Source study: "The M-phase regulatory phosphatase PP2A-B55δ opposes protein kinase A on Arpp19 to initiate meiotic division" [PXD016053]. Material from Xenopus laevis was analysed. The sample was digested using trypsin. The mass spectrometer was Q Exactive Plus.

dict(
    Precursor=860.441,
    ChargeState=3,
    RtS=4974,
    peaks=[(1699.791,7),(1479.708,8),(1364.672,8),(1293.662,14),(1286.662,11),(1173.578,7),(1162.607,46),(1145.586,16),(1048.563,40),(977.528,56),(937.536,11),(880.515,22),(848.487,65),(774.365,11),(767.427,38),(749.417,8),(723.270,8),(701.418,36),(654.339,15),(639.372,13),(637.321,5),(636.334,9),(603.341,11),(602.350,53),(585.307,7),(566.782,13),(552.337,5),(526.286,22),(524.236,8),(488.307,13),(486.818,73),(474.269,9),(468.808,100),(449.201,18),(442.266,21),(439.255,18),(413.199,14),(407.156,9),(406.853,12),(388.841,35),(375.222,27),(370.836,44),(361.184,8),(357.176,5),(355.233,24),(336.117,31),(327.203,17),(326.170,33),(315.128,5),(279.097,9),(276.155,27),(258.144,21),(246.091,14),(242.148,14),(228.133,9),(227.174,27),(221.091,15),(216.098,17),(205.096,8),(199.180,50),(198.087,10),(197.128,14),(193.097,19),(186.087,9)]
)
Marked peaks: y2 at 276.155 | y3 at 375.222 | y4 at 488.307 | y5 at 602.350 | y6 at 701.418 | y7 at 848.487 | y8 at 977.528 | y9 at 1048.563 | y10 at 1162.607 | y11 at 1293.662 | y12 at 1364.672 | y13 at 1479.708 | y15 at 1699.791 | b2 at 227.174 | b3 at 355.233 | b4 at 442.266 | b7 at 767.427 | b8 at 880.515 | b9 at 937.536 | b12 at 1286.662 | y2-H2O at 258.144 | y10-NH3 at 1145.586 | b7-H2O at 749.417 | a2 at 199.180 | NA internal at 186.087 | GY-CO internal at 193.097 | PV internal at 197.128 | QS-H2O internal at 198.087 | QS internal at 216.098 | GY internal at 221.091 | NL internal at 228.133 | IQ internal at 242.148 | MN internal at 246.091 | YD internal at 279.097 | NAE internal at 315.128 | PVE internal at 326.170 | VNL internal at 327.203 | GYD internal at 336.117 | FVN internal at 361.184 | GYDA internal at 407.156 | SPVE internal at 413.199 | PVEI internal at 439.255 | IGYD internal at 449.201 | FVNL internal at 474.269
Best candidate: IIQSPVEIGYDAMNAEFVNLVEK, high
PTMs: none
Chemical formula: C116H183N27O37S
Monoisotopic mass: 2578.2989 Da
Matched intensity: 70%
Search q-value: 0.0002
Precursor neutral mass: 2578.301 Da
Order not fixed by the main ion series: P5-E7, E22-K23